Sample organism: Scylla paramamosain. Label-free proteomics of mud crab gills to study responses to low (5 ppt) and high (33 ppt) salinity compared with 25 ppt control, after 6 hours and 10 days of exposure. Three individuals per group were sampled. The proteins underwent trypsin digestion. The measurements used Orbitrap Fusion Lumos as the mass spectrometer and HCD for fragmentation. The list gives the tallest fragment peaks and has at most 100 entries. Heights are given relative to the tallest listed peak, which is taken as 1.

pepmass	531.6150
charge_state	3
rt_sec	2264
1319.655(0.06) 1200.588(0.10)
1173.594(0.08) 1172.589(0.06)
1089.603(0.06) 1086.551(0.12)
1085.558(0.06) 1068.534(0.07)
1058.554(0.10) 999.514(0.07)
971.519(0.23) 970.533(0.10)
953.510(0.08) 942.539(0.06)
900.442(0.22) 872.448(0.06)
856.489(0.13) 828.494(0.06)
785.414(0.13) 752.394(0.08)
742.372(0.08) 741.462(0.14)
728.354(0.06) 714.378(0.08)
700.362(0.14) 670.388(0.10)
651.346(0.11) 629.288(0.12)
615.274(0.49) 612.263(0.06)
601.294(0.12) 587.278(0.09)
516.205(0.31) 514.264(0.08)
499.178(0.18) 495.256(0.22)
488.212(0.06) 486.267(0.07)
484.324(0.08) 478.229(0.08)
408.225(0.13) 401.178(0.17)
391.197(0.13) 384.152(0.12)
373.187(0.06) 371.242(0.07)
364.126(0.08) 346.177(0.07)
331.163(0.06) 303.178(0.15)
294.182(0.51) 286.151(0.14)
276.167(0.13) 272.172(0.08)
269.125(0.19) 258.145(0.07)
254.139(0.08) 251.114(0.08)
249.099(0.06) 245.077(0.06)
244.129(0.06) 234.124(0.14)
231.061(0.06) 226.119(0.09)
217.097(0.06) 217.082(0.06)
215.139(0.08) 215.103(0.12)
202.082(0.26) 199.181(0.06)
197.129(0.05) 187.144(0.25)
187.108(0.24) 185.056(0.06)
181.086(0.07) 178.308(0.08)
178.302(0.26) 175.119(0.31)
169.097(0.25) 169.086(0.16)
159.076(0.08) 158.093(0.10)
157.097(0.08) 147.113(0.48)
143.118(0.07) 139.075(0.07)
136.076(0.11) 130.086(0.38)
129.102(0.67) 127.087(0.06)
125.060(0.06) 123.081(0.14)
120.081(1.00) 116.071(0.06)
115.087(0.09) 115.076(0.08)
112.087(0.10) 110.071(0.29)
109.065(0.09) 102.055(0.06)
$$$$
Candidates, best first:
* VDDERIITGVSNFK: 99%
Mods: none
Theoretical neutral mass: 1591.8206 Da
Stretches of unproven order: V1-D2, D3-R5
Ion assignments: 102.055 = immonium E | 112.087 = immonium R-NH3 | 120.081 = immonium F | 129.102 = y1-H2O | 130.086 = y1-NH3 | 147.113 = y1 | 187.108 = a2 | 215.103 = b2 | 226.119 = internal-GVS-H2O | 244.129 = internal-GVS | 258.145 = internal-TGV | 294.182 = y2 | 391.197 = y3-NH3 | 401.178 = internal-DER | 408.225 = y3 | 478.229 = y4-NH3 | 484.324 = internal-RIIT | 495.256 = y4 | 514.264 = internal-DERI | 516.205 = internal-DDER | 587.278 = a5 | 615.274 = b5 | 651.346 = y6 | 700.362 = a6 | 728.354 = b6 | 752.394 = y7 | 971.519 = a9 | 999.514 = b9